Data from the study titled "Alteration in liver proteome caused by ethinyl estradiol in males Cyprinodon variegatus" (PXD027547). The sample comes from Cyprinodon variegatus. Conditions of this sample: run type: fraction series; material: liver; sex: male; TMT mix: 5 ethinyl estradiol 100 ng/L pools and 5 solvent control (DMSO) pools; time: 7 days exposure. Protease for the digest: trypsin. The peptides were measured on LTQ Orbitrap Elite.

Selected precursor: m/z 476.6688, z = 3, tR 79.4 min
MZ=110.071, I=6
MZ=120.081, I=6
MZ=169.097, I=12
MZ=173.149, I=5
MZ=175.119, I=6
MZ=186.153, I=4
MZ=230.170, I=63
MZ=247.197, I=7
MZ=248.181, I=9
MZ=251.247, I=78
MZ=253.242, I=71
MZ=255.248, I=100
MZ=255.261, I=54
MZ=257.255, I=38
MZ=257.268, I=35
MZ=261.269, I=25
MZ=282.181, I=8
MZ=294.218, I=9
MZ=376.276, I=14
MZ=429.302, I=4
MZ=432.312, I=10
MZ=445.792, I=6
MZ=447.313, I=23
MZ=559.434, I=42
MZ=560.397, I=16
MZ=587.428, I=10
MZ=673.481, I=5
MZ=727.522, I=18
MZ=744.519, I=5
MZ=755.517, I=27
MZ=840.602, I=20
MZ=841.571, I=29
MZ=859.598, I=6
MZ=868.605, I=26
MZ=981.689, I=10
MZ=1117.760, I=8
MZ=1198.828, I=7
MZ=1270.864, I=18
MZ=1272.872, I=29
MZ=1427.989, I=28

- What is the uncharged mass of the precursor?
  1426.985 Da, found by subtracting 1.00728 from the m/z and multiplying the difference by 3.

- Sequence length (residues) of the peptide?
  7 residues in total.

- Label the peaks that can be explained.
  376.276: y1+ | 447.313: y2+ | 560.397: y3+ | 673.481: y4+ | 744.519: y5+ | 841.571: y6+ | 587.428: b1+ | 294.218: b1++ | 755.517: b3+ | 868.605: b4+ | 981.689: b5+ | 429.302: y2-H2O+ | 559.434: a1+ | 727.522: a3+ | 840.602: a4+ | 1427.989: prec+ | 282.181: PAL internal | 230.170: tag ion

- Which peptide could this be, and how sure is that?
  [TMT6plex]-K[TMT6plex]PALIAK[TMT6plex]
Confidence: confident

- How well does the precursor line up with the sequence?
  The calculated m/z equals 476.6687; accordingly, the error equals +0.1 ppm.

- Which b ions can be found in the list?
  b1, b3, b4 and b5.

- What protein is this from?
  Elongation factor 1-beta (A0A3Q2EGB0), residues 209 to 215.